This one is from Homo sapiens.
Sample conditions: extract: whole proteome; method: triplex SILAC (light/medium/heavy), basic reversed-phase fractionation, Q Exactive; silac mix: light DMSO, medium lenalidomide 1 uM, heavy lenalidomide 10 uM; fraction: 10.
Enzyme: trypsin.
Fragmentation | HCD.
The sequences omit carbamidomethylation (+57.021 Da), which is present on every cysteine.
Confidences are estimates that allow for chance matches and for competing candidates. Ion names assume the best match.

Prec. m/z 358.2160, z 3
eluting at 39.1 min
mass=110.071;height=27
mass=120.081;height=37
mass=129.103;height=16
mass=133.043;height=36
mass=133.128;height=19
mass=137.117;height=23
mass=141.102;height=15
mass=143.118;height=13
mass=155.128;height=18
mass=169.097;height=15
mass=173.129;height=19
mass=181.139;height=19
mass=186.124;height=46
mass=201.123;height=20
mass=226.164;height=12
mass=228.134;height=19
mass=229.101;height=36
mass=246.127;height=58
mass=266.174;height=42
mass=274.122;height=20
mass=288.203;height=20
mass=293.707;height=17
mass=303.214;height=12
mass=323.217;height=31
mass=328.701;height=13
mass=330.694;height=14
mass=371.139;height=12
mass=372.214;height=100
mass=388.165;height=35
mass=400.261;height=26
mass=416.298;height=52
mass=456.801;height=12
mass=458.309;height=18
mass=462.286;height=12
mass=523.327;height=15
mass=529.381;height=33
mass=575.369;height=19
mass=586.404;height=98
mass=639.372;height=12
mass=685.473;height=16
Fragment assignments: y2 +RK (303.21), y3 +I (416.30), y4 +L (529.38), y5 +G (586.40), y5++ (293.71), y6 +V (685.47), y7++ +N (400.26), y8++ +L (456.80), b2 +CL (274.12), b3 +N (388.17), y1-H2O (129.10), b3-NH3 (371.14), a1 (133.04), a2 (246.13)
Candidates:
1. CLNVGLIRK (prob. 0.99)
Molecular formula: C46H85N15O12S | Error: +3.6 ppm | Share of listed intensity explained: 41% | Neutral mass: 1071.626 Da